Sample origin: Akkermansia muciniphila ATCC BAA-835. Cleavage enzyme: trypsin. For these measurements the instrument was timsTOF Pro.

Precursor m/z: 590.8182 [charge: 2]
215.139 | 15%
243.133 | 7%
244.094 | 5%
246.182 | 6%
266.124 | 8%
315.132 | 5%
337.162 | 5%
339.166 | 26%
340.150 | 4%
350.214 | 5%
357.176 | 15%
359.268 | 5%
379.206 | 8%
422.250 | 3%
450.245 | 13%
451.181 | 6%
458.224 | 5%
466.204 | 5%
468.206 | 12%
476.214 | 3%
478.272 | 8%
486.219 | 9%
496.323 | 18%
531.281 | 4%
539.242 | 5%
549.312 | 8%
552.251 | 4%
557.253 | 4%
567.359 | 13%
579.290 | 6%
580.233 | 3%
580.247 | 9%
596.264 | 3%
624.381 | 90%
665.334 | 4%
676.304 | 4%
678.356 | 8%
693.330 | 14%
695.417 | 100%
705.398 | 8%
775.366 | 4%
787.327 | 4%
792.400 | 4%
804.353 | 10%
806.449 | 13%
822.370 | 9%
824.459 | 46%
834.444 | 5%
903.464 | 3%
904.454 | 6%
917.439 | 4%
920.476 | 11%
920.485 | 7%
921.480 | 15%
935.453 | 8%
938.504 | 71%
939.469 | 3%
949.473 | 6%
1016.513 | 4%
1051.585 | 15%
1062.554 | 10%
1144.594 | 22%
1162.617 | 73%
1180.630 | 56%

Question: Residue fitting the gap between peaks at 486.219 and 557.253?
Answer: The gap is 71.034, which matches alanine (A), residue mass 71.037.

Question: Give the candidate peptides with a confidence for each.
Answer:
1) ELNEAGAHIVK	confident, 99%

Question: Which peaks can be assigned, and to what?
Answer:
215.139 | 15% [a2]
243.133 | 7% [b2]
244.094 | 5% [internal NE]
246.182 | 6% [y2]
266.124 | 8% [internal GAH]
315.132 | 5% [?]
337.162 | 5% [internal AGAH]
339.166 | 26% [b3-18]
340.150 | 4% [b3-17]
350.214 | 5% [?]
357.176 | 15% [b3]
359.268 | 5% [y3]
379.206 | 8% [internal GAHI]
422.250 | 3% [?]
450.245 | 13% [?]
451.181 | 6% [?]
458.224 | 5% [a4]
466.204 | 5% [?]
468.206 | 12% [b4-18]
476.214 | 3% [?]
478.272 | 8% [?]
486.219 | 9% [b4]
496.323 | 18% [y4]
531.281 | 4% [?]
539.242 | 5% [b5-18]
549.312 | 8% [?]
552.251 | 4% [?]
557.253 | 4% [b5]
567.359 | 13% [y5]
579.290 | 6% [?]
580.233 | 3% [?]
580.247 | 9% [?]
596.264 | 3% [b6-18]
624.381 | 90% [y6]
665.334 | 4% [?]
676.304 | 4% [?]
678.356 | 8% [?]
693.330 | 14% [?]
695.417 | 100% [y7]
705.398 | 8% [?]
775.366 | 4% [?]
787.327 | 4% [?]
792.400 | 4% [?]
804.353 | 10% [b8-18]
806.449 | 13% [y8-18]
822.370 | 9% [b8]
824.459 | 46% [y8]
834.444 | 5% [?]
903.464 | 3% [?]
904.454 | 6% [?]
917.439 | 4% [b9-18]
920.476 | 11% [?]
920.485 | 7% [y9-18]
921.480 | 15% [y9-17]
935.453 | 8% [b9]
938.504 | 71% [y9]
939.469 | 3% [?]
949.473 | 6% [?]
1016.513 | 4% [b10-18]
1051.585 | 15% [y10]
1062.554 | 10% [?]
1144.594 | 22% [?]
1162.617 | 73% [?]
1180.630 | 56% [precursor]